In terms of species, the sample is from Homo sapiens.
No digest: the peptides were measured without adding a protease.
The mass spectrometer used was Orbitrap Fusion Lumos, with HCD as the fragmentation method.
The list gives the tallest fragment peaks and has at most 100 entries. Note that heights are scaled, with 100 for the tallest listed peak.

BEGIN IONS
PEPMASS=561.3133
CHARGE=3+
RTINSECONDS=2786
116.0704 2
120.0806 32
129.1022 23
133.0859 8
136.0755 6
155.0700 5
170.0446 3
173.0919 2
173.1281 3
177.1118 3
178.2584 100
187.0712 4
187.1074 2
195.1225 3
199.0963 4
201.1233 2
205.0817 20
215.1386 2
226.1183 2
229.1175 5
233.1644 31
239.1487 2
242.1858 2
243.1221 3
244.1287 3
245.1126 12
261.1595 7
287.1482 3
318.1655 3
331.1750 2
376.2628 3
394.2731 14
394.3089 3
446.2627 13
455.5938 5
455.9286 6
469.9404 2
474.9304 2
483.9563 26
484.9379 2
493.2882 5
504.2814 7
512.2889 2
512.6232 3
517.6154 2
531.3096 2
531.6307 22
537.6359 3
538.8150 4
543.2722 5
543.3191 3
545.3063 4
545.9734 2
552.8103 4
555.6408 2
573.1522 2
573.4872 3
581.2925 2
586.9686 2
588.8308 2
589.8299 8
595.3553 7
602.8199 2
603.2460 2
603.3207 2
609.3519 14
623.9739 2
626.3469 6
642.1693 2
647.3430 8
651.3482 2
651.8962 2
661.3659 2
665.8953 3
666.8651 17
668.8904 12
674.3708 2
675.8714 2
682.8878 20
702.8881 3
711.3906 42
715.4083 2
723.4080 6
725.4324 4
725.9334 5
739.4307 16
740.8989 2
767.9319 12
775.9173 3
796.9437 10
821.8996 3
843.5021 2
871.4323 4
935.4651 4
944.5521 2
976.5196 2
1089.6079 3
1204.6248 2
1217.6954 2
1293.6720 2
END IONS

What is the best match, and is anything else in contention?
FLKDFSTKRQIIDA (0.99)

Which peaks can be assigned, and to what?
F immonium: 120.0806
y2-18: 187.0712
y2: 205.0817
a2: 233.1644
b4-17(2+): 244.1287
b2: 261.1595
y3: 318.1655
b4: 504.2814
y13(3+): 512.2889
y13(3+) 13C: 512.6232
prec-17(3+): 555.6408
y10(2+): 589.8299
b10(2+): 626.3469
y11(2+): 647.3430
b5: 651.3482
b11-17(2+): 674.3708
b11(2+): 682.8878
y12(2+): 711.3906
y6: 715.4083
b12(2+): 739.4307
y13(2+): 767.9319
b13(2+): 796.9437
y7: 843.5021
y8: 944.5521
y11: 1293.6720